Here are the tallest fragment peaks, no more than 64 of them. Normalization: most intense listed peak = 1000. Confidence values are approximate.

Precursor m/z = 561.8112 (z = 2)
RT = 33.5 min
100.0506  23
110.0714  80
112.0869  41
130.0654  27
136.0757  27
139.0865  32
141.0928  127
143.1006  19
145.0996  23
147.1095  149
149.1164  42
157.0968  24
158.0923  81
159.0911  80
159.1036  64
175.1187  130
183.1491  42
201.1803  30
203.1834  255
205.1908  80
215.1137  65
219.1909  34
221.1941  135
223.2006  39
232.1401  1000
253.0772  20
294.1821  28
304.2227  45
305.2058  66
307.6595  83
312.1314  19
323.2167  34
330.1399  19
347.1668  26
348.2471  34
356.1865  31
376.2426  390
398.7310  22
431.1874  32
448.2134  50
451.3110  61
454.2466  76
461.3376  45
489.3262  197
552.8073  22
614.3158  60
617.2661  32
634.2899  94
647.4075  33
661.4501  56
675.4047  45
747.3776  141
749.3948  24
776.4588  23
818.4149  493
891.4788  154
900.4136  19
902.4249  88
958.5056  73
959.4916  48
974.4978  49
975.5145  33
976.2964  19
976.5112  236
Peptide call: [iTRAQ8plex]-ALWTDGR, 0.99
Modifications: an iTRAQ 8-plex tag on the N-terminus; Chemical formula: C43[13C]7H79N14[15N]O14; Monoisotopic mass: 1121.6136 Da; Mass error: -5.1 ppm; Backbone bonds with an ion: 6 of 6; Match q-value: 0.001; Termini: one end was not made by the enzyme
Matched peaks: 232.1401 [y2]; 376.2426 [b1]; 489.3262 [b2]; 891.4788 [b5]; 747.3776 [y6]; 175.1187 [y1]; 634.2899 [y5]; 158.0923 [y1-NH3]; 159.0911 [imm. W]; 215.1137 [y2-NH3]; 448.2134 [y4]; 675.4047 [b3]; 461.3376 [a2]; 112.0869 [imm. R-NH3]; 647.4075 [a3]; 617.2661 [y5-NH3]; 431.1874 [y4-NH3]; 347.1668 [y3]; 776.4588 [b4]; 552.8073 [prec-H2O²⁺]; 330.1399 [y3-NH3]

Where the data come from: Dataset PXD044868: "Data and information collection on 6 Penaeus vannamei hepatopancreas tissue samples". Source species: Penaeus vannamei. Recorded for this sample: material: hepatopancreas; treatment: white spot syndrome virus infection; time: 12 h post infection. Cleaved with trypsin. Note that the instrument was Q Exactive HF.